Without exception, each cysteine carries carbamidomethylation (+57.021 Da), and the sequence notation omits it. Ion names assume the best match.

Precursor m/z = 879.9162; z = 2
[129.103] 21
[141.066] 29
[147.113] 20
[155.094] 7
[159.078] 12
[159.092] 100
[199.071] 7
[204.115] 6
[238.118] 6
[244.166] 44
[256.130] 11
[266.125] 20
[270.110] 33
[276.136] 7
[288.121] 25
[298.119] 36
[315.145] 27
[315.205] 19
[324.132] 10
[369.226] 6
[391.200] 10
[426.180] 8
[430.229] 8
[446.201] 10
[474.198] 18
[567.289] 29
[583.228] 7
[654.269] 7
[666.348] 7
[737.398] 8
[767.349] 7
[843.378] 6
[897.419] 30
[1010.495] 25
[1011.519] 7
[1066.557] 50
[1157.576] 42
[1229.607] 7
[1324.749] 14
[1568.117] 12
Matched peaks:
129.103 y1-H2O
141.066 b2-H2O
147.113 y1
159.078 b2
159.092 imm(W)
244.166 y2
270.110 b3-H2O
276.136 internal QF
288.121 b3
315.145 internal WQ
315.205 y3
324.132 internal HDA
430.229 y4
446.201 a4
474.198 b4
567.289 y5
666.348 y6
737.398 y7
897.419 y8
1010.495 y9
1157.576 y10
Top candidate: ASEWQFLCAVHDAPK
Probability: 99%
Mods: only the fixed ones
Calculated monoisotopic mass: 1757.8195 Da
Precursor mass error: -1.0 ppm
Share of listed intensity explained: 69%
Bond coverage: 13 of 14
Order not shown by the fragments: A1-S2

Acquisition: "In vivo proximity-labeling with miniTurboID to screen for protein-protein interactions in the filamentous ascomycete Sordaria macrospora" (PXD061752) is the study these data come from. The sample was sourced from Sordaria macrospora. Mycelium grown 3 days in BMM, biotin pulse; lysis, Strep-Tactin affinity capture of biotinylated proteins, SDS-PAGE, in-gel trypsin digestion, C18 StageTips; nanoLC C18 on Q Exactive HF, data-dependent top10 HCD; MaxQuant LFQ. Sample conditions: material: mycelium, biotin affinity-enriched proteins; medium: Biomalt maize medium. The peptides come from proteins digested with trypsin. The data come from Q Exactive HF. Fragment peaks have been charge-reduced to 1+ wherever their charge could be determined.